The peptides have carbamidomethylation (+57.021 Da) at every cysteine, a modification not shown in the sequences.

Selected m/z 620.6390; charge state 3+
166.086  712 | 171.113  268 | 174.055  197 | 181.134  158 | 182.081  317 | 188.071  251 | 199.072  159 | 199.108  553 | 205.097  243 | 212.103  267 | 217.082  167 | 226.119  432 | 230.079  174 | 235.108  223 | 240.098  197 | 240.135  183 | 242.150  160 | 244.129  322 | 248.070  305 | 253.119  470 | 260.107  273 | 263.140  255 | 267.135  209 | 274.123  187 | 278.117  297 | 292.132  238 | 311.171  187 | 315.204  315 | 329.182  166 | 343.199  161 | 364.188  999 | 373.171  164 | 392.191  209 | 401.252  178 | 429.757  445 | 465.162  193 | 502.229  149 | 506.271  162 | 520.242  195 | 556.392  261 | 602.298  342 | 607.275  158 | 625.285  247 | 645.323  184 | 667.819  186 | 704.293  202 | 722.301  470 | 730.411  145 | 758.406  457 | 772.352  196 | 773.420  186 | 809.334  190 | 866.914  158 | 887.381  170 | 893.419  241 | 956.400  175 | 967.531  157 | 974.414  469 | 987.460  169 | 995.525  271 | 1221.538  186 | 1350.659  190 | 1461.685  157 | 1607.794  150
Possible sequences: {"KSGKKDEISDFDKESF": "99%"}
Modified residues: none
Chemical formula: C81H126N20O30
Calculated monoisotopic mass: 1858.8949 Da
Precursor error: +0.2 ppm
Share of listed intensity explained: 28%
Cleavages seen: 9 of 15
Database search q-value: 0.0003
Source protein: Methyltransferase-like protein 17, mitochondrial (metl-17, A0A8D9I604)
Residues: 122-137
Organism: Caenorhabditis elegans
Explained peaks: y1 (166.086), y2 (253.119), y5 (625.285), y6 (772.352), y7 (887.381), y8 (974.414), b4 (401.252), b7 (773.420), b12 (1350.659), b14 (1607.794), y2-H2O (235.108), y5-H2O (607.275), y8-H2O (956.400), b2-NH3 (199.108), KDE internal (373.171), SDFD internal (465.162), FDKE internal (520.242)

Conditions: The biological material was derived from Caenorhabditis elegans. The study asks whether the disordered C-terminal domain of the synaptonemal complex protein SYP-4 carries phosphorylation sites that regulate meiotic crossovers in C. elegans. HA-tagged SYP-4 was immunoprecipitated from meiotic nuclei of synchronised young adults (three biological replicates; two trypsin-digested, one chymotrypsin-digested) and analysed for phosphosites. There are no treatment or genotype comparisons. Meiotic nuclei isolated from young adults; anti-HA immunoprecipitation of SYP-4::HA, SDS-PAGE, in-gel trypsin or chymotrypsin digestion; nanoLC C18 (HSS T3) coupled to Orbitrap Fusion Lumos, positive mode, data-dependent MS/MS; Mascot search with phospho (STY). Sample details: strain: syp-4::ha(ie29); gfp::cosa-1(meIs8); genotype: HA-tagged SYP-4, GFP-tagged COSA-1; material: meiotic nuclei from germline; time: young adult (48 hours after L1); medium: peptone-enriched nematode growth medium with E. coli OP50; treatment: bait: anti-HA antibody (SYP-4::HA); extract: anti-HA immunoprecipitation, in-gel digestion. Digested with chymotrypsin.